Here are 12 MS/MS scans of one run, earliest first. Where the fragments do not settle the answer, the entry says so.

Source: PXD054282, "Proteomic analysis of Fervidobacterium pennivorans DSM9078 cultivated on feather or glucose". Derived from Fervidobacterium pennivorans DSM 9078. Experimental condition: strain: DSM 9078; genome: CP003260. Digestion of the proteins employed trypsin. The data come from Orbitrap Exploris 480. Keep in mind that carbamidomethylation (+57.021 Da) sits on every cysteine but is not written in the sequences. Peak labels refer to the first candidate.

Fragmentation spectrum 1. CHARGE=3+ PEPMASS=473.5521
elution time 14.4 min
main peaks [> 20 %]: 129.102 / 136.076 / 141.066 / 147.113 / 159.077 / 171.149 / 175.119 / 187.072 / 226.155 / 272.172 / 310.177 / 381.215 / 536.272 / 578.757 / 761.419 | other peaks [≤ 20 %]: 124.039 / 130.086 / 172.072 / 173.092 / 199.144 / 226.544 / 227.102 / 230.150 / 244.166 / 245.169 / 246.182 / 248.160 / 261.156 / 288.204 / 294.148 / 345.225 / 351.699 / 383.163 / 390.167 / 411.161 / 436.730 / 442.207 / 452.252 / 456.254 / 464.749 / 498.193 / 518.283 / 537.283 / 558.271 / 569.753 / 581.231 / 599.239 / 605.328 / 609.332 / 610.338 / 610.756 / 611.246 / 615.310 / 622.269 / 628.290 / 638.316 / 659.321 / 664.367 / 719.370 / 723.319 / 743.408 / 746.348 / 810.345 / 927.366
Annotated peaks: 129.102 is y1-H2O, 130.086 is y1-NH3, 147.113 is y1, 171.149 is a2, 199.144 is b2, 230.150 is y2-CH4SO, 294.148 is y2, 558.271 is y5-CH4SO, 578.757 is y11-CH4SO++, 610.756 is y11++, 622.269 is y5, 659.321 is y6-CH4SO, 723.319 is y6, 746.348 is y7-CH4SO, 810.345 is y7
Best candidate: VVTGDHSTPCAM[+15.9949]K
Confidence: very likely
Monoisotopic mass: 1417.6330 Da; Protein match: Probable 2,3-bisphosphoglycerate-independent phosphoglycerate mutase (apgM, H9UC07); Protein positions: 333-345

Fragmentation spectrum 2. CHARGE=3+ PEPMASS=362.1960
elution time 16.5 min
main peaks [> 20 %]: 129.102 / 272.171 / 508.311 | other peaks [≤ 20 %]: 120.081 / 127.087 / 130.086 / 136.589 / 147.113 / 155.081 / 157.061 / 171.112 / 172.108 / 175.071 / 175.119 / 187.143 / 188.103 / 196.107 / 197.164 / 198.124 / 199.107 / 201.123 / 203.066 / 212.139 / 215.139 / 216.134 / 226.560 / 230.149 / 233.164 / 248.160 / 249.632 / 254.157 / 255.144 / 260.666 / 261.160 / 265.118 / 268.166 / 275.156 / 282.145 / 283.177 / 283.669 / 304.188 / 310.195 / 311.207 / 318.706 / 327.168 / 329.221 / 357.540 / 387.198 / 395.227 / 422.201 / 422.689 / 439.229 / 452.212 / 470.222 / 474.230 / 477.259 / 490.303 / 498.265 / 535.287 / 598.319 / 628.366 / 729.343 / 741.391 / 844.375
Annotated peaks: 136.589 is y2++, 175.119 is y1, 188.103 is a2, 255.144 is y2-NH3, 268.166 is internal PGL, 272.171 is y2, 283.177 is internal KPG, 327.168 is b3-NH3, 387.198 is y3, 470.222 is internal PGLSD, 474.230 is y4, 477.259 is y9-NH3++, 498.265 is b5, 741.391 is y7
Best candidate: NTKPGLSDPR
Confidence: near certain
Monoisotopic mass: 1083.5673 Da; Protein match: ABC-type dipeptide transport system, periplasmic component (Ferpe_0409, H9UAK6); Protein positions: 292-301

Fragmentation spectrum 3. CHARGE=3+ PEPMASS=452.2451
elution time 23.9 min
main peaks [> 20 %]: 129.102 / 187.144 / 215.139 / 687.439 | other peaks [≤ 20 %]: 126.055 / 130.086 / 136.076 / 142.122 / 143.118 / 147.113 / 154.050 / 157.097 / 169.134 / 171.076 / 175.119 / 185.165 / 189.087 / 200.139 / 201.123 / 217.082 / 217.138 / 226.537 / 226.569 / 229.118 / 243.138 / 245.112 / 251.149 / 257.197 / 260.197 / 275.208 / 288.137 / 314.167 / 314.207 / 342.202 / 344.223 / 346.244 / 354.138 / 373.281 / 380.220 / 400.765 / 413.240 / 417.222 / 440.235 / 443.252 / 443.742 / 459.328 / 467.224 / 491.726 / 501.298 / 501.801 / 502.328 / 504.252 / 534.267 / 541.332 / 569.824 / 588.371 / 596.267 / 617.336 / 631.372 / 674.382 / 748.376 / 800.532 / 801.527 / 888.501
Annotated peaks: 129.102 is y1-H2O, 130.086 is y1-NH3, 147.113 is y1, 187.144 is y3++, 189.087 is a2, 217.082 is b2, 260.197 is y2, 354.138 is b3, 373.281 is y3, 380.220 is y9+++, 467.224 is b4, 491.726 is b8++, 501.298 is y8++, 501.801 is y8++ 13C, 502.328 is y4, 569.824 is y9++, 596.267 is b5, 888.501 is y7
Best candidate: SEHLEKEELLK
Confidence: near certain
Monoisotopic mass: 1353.7140 Da; Protein match: Phosphoglycerate dehydrogenase-like oxidoreductase (Ferpe_0341, H9UAD9); Protein positions: 27-37

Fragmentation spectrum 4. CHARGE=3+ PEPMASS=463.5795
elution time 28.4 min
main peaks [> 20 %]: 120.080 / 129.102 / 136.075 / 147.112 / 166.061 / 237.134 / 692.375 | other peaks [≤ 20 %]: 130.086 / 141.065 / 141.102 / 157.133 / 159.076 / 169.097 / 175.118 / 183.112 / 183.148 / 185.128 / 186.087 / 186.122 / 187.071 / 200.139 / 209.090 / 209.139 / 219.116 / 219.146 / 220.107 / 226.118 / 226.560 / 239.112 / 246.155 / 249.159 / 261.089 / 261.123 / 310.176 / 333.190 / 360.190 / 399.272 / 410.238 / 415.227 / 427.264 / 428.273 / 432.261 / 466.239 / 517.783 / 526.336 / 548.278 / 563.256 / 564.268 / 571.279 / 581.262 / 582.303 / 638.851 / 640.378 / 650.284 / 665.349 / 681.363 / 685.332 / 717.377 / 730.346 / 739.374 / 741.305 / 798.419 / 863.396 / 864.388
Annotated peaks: 136.075 is immonium Y, 169.097 is b2-NH3, 175.118 is y1, 186.122 is b2, 246.155 is y2, 399.272 is a4, 410.238 is b4-NH3, 427.264 is b4, 466.239 is y4, 526.336 is b5, 563.256 is y5-H2O, 581.262 is y5, 640.378 is b6, 650.284 is y6, 863.396 is y8
Best candidate: KGQIVNVS[-18.0106]DGYAR
Confidence: toss-up
Alternative assignments: KGQIVNVSD[-18.0106]GYAR (long shot)
Localization is not certain.
Protein match: Large ribosomal subunit protein bL9 (rplI, H9UDB2); Protein positions: 15-27

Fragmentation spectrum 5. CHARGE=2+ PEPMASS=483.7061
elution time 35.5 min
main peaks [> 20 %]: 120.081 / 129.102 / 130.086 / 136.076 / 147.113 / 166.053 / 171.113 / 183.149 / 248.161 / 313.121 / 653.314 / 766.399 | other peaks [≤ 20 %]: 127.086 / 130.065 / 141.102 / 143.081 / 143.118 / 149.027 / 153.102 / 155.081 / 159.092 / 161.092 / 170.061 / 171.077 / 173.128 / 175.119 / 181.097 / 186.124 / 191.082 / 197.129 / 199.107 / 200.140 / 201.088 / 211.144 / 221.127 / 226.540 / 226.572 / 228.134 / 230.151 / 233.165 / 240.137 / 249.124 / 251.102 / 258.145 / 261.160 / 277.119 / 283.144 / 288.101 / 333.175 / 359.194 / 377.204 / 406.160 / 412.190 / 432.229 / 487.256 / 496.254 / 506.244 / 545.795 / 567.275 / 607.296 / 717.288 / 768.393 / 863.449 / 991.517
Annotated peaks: none
Best candidate: not identified

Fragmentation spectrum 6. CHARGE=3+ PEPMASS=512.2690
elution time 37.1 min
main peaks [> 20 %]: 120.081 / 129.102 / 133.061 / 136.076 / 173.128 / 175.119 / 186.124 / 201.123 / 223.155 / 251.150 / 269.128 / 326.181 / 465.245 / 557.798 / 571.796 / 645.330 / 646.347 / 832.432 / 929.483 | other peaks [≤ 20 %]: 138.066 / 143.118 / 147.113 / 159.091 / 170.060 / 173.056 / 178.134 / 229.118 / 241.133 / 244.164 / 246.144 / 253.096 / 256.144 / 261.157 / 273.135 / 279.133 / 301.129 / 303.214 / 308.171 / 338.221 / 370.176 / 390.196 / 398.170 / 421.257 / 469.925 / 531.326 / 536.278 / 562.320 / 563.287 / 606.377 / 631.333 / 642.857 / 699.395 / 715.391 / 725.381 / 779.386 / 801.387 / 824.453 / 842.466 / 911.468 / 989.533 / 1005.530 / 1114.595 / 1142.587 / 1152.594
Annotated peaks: 120.081 is immonium F, 133.061 is y1, 136.076 is immonium Y, 229.118 is y2-NH3, 246.144 is y2, 273.135 is a2, 301.129 is b2, 536.278 is b9++, 563.287 is b10-NH3++, 571.796 is b10++, 645.330 is b11++, 1114.595 is a10, 1142.587 is b10
Best candidate: HYKRPFANGAFLN
Confidence: likely

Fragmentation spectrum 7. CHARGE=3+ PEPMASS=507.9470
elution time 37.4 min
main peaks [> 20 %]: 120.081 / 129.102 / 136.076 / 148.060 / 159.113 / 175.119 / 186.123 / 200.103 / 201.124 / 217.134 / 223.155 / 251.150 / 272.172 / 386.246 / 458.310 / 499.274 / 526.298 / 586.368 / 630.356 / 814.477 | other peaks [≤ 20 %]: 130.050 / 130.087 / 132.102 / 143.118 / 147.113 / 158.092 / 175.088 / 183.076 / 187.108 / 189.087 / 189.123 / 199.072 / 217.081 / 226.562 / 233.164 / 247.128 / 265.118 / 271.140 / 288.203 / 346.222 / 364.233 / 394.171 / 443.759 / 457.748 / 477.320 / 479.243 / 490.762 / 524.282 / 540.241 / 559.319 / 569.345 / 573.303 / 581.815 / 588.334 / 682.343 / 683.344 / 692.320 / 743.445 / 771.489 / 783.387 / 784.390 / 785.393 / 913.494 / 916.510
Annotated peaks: 130.050 is y1-H2O, 148.060 is y1, 223.155 is a2, 247.128 is y2, 251.150 is b2, 346.222 is b3-H2O, 364.233 is b3, 477.320 is b4, 573.303 is b10-NH3++, 581.815 is b10++
Best candidate: HILIKNEEGQIVE
Confidence: very likely
Monoisotopic mass: 1520.8199 Da; Protein match: DNA-directed RNA polymerase subunit beta' (rpoC, H9UF08); Protein positions: 1508-1520

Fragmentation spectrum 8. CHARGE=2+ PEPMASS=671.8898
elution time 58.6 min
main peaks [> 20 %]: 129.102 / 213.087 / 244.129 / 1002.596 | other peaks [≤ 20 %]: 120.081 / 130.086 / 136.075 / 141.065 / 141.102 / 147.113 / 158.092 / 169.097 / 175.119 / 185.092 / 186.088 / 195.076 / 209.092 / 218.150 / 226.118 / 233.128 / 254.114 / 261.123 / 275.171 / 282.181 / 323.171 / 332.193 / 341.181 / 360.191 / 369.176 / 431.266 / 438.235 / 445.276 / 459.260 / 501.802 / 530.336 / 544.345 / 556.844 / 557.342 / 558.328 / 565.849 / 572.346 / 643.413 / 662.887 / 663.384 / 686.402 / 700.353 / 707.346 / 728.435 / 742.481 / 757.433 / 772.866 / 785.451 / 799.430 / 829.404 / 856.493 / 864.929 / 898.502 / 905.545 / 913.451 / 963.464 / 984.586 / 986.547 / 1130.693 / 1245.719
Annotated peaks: 129.102 is y1-H2O, 130.086 is y1-NH3, 136.075 is immonium Y, 147.113 is y1, 185.092 is a2, 186.088 is internal GGA, 195.076 is b2-H2O, 213.087 is b2, 218.150 is y2, 233.128 is internal PY-CO, 244.129 is internal DK, 261.123 is internal PY, 275.171 is y3, 323.171 is b3-H2O, 332.193 is y4, 341.181 is b3, 360.191 is internal PYV, 438.235 is b4, 445.276 is y5, 459.260 is internal PYVV, 501.802 is y10++, 544.345 is y6, 558.328 is internal PYVVV, 565.849 is y11++, 643.413 is y7, 662.887 is precursor-H2O++, 663.384 is precursor-H2O++ 13C, 742.481 is y8, 799.430 is b7, 898.502 is b8, 905.545 is y9, 1002.596 is y10, 1130.693 is y11, 1245.719 is y12
Best candidate: PDKPYVVVLGGAK
Confidence: near certain
Monoisotopic mass: 1341.7656 Da; Protein match: Phosphoglycerate kinase (pgk, H9UA74); Protein positions: 185-197

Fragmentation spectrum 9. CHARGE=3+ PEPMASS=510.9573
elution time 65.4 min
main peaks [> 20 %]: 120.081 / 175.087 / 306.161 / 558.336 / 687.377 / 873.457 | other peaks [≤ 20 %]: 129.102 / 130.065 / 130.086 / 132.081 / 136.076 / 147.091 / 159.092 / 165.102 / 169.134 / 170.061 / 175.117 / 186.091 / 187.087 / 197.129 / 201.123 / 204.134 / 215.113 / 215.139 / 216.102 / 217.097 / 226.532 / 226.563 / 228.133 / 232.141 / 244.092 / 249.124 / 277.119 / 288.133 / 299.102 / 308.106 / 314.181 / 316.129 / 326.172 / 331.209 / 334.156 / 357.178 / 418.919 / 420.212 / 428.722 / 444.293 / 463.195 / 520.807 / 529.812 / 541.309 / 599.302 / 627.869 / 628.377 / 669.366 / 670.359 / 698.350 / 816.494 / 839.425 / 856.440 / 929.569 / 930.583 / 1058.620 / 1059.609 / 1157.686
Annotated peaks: 120.081 is immonium F, 175.117 is y1, 249.124 is a2, 277.119 is b2, 326.172 is internal EPV, 418.919 is y11+++, 520.807 is y9-H2O++, 529.812 is y9++, 627.869 is y11++, 628.377 is y11++ 13C, 670.359 is b12-NH3++, 816.494 is y7, 929.569 is y8, 1058.620 is y9, 1157.686 is y10
Best candidate: FEPVELEGTIIKR
Confidence: toss-up

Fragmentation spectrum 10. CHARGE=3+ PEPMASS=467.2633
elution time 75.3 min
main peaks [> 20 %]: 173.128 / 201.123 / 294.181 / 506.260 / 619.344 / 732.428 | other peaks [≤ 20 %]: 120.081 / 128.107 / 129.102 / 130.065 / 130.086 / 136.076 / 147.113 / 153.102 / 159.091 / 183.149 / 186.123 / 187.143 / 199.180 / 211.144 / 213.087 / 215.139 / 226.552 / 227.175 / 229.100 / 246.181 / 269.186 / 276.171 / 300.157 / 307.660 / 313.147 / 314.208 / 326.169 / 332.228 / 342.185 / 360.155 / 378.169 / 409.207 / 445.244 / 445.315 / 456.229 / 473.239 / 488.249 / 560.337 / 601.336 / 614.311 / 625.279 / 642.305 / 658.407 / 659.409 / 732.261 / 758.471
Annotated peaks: 129.102 is y1-H2O, 130.086 is y1-NH3, 147.113 is y1, 159.091 is immonium W, 229.100 is b2, 332.228 is y3, 342.185 is b3, 445.315 is y4, 456.229 is b4, 560.337 is y5, 614.311 is a5, 625.279 is b5-NH3, 642.305 is b5, 659.409 is y6, 758.471 is y7
Best candidate: PMINWVVDLGKK
Confidence: very likely
Monoisotopic mass: 1398.7693 Da; Protein match: Bifunctional protein GlmU (glmU, H9UBV2); Protein positions: 29-40

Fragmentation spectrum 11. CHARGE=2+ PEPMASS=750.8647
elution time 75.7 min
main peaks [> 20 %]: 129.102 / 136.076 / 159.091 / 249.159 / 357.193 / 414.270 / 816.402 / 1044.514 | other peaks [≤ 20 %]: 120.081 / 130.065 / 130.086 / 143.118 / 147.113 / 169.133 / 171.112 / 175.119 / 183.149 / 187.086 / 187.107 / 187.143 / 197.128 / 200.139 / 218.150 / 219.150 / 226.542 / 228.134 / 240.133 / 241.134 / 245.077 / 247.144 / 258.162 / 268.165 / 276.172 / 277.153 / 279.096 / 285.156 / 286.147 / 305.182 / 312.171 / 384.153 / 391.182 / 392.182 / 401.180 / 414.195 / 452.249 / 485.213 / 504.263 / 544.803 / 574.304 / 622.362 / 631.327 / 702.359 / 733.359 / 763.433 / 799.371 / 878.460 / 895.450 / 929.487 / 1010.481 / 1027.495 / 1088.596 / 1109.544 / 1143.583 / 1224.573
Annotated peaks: 120.081 is immonium F, 136.076 is immonium Y, 249.159 is a2, 277.153 is b2, 305.182 is y3, 392.182 is b3, 452.249 is y4, 622.362 is y6, 895.450 is y9, 1010.481 is y10, 1109.544 is y11, 1224.573 is y12
Best candidate: LYDVDSADGIFKSA
Confidence: very likely
Monoisotopic mass: 1499.7144 Da; Protein match: Aspartate carbamoyltransferase (Ferpe_0278, H9UA76); Protein positions: 406-419

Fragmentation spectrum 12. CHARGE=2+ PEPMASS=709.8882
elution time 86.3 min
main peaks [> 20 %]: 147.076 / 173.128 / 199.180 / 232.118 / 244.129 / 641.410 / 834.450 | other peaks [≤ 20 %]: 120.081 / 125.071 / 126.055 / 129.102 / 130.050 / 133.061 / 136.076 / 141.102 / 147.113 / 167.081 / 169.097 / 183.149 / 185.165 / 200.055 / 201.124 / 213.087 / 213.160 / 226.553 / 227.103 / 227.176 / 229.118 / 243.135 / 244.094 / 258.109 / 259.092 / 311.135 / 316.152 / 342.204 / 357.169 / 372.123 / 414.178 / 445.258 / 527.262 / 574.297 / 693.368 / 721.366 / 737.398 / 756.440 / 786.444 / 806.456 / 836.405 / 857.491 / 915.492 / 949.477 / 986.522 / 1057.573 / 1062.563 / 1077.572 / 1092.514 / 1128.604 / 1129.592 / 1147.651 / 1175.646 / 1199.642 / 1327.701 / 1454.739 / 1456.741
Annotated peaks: 120.081 is immonium F, 130.050 is y1-NH3, 147.076 is y1, 199.180 is a2, 201.124 is internal ID-CO, 213.087 is internal DP, 227.103 is y2-NH3, 227.176 is b2, 229.118 is internal ID, 244.129 is y2, 342.204 is b3, 414.178 is internal HEF, 445.258 is internal PPLH, 527.262 is internal LHEF, 574.297 is internal PPLHE, 721.366 is internal PPLHEF, 737.398 is internal PLHEFL, 786.444 is b7, 915.492 is b8, 1062.563 is b9, 1077.572 is y9, 1147.651 is a10, 1175.646 is b10
Best candidate: LIDPPLHEFLPQ
Confidence: near certain
Monoisotopic mass: 1417.7606 Da; Protein match: Pyruvate, phosphate dikinase (Ferpe_0884, H9UBV4); Protein positions: 624-635